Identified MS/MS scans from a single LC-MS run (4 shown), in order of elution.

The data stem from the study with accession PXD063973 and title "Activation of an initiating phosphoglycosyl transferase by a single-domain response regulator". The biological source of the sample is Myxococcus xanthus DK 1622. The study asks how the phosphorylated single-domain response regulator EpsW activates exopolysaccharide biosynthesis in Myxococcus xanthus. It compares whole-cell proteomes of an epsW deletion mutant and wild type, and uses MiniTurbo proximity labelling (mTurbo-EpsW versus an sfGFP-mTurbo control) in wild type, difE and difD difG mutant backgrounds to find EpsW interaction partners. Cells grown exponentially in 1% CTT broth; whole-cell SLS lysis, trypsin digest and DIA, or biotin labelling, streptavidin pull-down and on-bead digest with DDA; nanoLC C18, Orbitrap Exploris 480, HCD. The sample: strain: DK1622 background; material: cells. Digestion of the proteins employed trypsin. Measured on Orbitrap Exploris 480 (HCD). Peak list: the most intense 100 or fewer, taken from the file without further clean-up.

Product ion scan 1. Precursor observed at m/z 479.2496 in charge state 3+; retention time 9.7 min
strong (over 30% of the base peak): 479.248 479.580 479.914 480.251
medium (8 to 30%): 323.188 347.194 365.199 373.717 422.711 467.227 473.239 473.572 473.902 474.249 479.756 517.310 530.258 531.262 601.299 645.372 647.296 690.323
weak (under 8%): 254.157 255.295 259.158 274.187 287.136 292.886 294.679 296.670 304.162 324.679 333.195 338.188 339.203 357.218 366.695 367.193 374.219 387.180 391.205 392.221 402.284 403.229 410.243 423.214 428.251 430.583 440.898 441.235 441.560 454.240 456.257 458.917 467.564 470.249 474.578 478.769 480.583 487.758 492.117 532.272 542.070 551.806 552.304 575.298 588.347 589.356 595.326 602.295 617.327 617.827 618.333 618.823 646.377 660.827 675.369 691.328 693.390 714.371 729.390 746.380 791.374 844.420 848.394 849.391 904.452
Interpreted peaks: 274.187 y2 +VR, 402.284 y3 +K, 517.310 y4 +D, 259.158 y4++, 588.347 y5 +A, 294.679 y5++, 645.372 y6 +G, 323.188 y6++, 373.717 y7++ +T, 391.205 b3 +SFR, 575.298 b5 +PS, 690.323 b6 +D, 791.374 b7 +T, 848.394 b8 +G, 729.390 y7-NH3, 365.199 y7-NH3++, 844.420 y8-NH3, 422.711 y8-NH3++, 470.249 b4-H2O, 387.180 b7-H2O++, 473.239 precursor-H2O+++, 473.572 precursor-NH3+++, 479.248 precursor+++, 374.219 y7++ iso1, 423.214 y8-NH3++ iso1, 473.902 precursor-NH3+++ iso1, 479.580 precursor+++ iso1, 479.914 precursor+++ iso2, 480.251 precursor+++ iso3, 589.356 y5 iso1, 646.377 y6 iso1, 691.328 b6 iso1, 849.391 b8 iso1
Possible identities:
- SFRPSDTGADKVR [99%]
Monoisotopic mass: 1434.7215 Da | Cleavages seen: 8 of 12 | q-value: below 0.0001

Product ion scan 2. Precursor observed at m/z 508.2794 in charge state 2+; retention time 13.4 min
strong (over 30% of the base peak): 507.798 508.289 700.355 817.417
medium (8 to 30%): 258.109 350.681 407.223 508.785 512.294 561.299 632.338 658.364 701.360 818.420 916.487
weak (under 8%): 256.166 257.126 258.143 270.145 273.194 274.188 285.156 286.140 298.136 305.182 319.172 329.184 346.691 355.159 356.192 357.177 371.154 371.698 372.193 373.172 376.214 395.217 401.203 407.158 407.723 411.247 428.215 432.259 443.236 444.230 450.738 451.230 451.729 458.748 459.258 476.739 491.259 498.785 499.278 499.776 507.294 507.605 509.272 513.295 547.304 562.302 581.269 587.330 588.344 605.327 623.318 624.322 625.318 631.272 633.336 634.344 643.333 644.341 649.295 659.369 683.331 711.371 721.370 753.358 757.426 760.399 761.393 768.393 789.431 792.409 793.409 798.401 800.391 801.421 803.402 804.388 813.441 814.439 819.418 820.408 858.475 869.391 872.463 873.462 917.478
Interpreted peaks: 319.172 y3 +SGR, 432.259 y4 +L, 561.299 y5 +E, 632.338 y6 +A, 760.399 y7 +Q, 817.417 y8 +G, 916.487 y9 +V, 458.748 y9++, 256.166 b3 +VVG, 371.698 y7-H2O++, 372.193 y7-NH3++, 800.391 y8-NH3, 499.278 precursor-H2O++, 257.126 int. GQA, 285.156 int. VGQ, 356.192 int. VGQA, 401.203 int. AELS, 499.776 precursor-H2O++ iso1, 562.302 y5 iso1, 633.336 y6 iso1, 634.344 y6 iso2, 818.420 y8 iso1, 819.418 y8 iso2
Possible identities:
- VVGQAELSGR [99%]
Monoisotopic mass: 1014.5458 Da | Cleavages seen: 7 of 9 | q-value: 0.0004
Further peaks fit a co-eluting peptide: DSLGMTHVR, charge 2, m/z 508.25; its peaks: 274.188 y2, 373.172 b4, 411.247 y3, 512.294 y4, 643.333 y5, 700.355 y6, 813.441 y7

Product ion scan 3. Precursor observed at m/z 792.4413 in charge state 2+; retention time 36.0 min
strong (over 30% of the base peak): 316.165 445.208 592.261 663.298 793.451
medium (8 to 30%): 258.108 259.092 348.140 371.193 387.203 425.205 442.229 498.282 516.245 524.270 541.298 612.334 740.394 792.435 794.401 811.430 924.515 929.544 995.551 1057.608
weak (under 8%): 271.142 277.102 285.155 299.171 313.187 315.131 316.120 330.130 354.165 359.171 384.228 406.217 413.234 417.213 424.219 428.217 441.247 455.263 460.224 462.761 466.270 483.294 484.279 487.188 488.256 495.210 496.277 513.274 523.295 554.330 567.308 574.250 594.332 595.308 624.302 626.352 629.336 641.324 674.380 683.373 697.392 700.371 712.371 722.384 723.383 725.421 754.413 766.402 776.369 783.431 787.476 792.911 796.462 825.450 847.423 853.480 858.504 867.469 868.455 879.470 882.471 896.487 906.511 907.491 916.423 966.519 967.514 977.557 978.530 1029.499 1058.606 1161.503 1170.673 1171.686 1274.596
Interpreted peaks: 674.380 y6, 787.476 y7 +I, 858.504 y8 +A, 929.544 y9 +A, 1057.608 y10 +Q, 1170.673 y11 +I, 285.155 b3 +VGQ, 783.431 precursor-H2O++, 1058.606 y10 iso1, 1171.686 y11 iso1
Possible identities:
- VGQEIQAAIGDLLTR [90%]
Monoisotopic mass: 1582.8679 Da | Cleavages seen: 7 of 14 | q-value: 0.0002

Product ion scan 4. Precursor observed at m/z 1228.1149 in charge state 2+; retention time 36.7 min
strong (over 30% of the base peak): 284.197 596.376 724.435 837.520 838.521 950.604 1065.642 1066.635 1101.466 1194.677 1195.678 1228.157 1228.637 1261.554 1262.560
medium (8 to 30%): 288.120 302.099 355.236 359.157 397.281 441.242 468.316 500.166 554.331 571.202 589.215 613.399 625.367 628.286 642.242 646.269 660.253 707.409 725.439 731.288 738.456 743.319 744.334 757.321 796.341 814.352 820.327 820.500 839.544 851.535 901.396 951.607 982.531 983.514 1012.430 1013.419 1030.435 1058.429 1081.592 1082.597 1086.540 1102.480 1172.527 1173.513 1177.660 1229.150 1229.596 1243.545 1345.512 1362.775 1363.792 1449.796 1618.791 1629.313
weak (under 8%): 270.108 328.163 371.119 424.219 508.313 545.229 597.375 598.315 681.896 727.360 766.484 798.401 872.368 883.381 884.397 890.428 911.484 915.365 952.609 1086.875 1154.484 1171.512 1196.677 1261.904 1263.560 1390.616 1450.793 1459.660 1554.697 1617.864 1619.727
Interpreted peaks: 820.327 y9, 1261.554 y14, 284.197 b3 +ALV, 397.281 b4 +I, 468.316 b5 +A, 596.376 b6 +Q, 724.435 b7 +Q, 837.520 b8 +L, 950.604 b9 +L, 1065.642 b10 +D, 1194.677 b11 +E, 1362.775 b13 +PA, 1449.796 b14 +S, 731.288 y8-H2O, 901.396 y10-H2O, 1243.545 y14-H2O, 707.409 b7-NH3, 820.500 b8-NH3, 1177.660 b11-NH3, 270.108 int. ASE-H2O, 288.120 int. ASE, 302.099 int. ADD, 328.163 int. AQQ, 355.236 int. QLL, 359.157 int. ASEA, 441.242 int. IAQQ, 597.375 b6 iso1, 725.439 b7 iso1, 838.521 b8 iso1, 951.607 b9 iso1, 952.609 b9 iso2, 1195.678 b11 iso1, 1196.677 b11 iso2, 1262.560 y14 iso1, 1263.560 y14 iso2, 1450.793 b14 iso1
Possible identities:
- ALVIAQQLLDEPASSVADDASEAAA [99%]
Monoisotopic mass: 2454.2126 Da | Cleavages seen: 12 of 24 | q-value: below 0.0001